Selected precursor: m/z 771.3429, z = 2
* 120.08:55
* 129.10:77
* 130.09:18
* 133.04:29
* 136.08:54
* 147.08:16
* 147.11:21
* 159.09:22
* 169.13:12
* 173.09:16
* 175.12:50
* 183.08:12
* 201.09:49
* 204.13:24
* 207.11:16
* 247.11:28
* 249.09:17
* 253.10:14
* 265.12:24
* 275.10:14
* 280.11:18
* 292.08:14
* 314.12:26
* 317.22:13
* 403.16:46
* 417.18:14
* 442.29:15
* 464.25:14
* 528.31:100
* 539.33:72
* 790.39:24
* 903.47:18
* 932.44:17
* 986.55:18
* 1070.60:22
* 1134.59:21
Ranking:
1. EAMC[+57.0215]FLM[+15.9949]DPNLGK - very strong, 99%
PTMs: carbamidomethylation on C4 and oxidation on M7; Molecular formula: C65H104N16O21S3; Matched intensity: 47%; Bond coverage: 7 of 12; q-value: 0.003; Neutral mass: 1540.671 Da; Order not fixed by the main ion series: E1-A2, M3-F5, M7-D8, P9-N10
Fragment ions:
120.08: immonium F
129.10: y1-H2O
130.09: y1-NH3
133.04: immonium C(cam)
147.11: y1
173.09: a2
183.08: b2-H2O
201.09: b2
204.13: y2
314.12: b3-H2O
317.22: y3
528.31: y5
790.39: y7
903.47: y8

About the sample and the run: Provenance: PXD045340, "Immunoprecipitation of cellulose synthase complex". The biological material was derived from Arabidopsis thaliana. Conditions of this sample: material: seedlings; genotype: expressing LTi6b-GFP; treatment: control bait LTi6b-GFP; time: 10 days old; extract: GFP-Trap immunoprecipitation, on-bead trypsin digest. Proteolytic enzyme: trypsin. Mass spectrometer Q Exactive, fragmentation HCD.